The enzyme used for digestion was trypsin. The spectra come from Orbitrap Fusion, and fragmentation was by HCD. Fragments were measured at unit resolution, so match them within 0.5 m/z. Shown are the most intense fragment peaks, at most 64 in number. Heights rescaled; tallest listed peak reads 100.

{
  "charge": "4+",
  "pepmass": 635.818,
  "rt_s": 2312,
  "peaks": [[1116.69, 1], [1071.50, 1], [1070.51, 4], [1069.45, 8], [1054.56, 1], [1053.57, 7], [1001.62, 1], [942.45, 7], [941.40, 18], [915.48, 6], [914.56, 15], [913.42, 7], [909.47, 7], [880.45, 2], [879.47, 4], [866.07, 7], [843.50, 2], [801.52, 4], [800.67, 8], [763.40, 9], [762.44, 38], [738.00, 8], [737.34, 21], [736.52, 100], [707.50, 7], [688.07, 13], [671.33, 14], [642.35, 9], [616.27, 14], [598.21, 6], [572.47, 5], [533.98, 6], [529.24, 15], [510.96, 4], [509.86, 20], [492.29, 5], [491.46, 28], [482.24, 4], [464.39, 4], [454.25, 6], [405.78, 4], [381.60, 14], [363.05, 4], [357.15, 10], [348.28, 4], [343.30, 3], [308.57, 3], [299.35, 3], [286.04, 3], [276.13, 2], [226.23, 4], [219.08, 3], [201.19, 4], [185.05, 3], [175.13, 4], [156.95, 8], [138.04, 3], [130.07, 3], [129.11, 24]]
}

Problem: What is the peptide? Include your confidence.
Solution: REQDSPPMKPGALDAIREETGSR, probability 99%

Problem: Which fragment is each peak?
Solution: 129.11 a1, 175.13 y1, 286.04 b2, 357.15 b6++, 405.78 b7++, 491.46 y14+++, 509.86 y9++, 529.24 b4, 598.21 b5-H2O, 616.27 b5, 642.35 y18+++, 671.33 y19+++, 688.07 y13++, 736.52 y14++, 800.67 y15++, 866.07 y16++, 914.56 y17++, 941.40 b8, 942.45 b8 isotope, 1069.45 b9, 1070.51 b9 isotope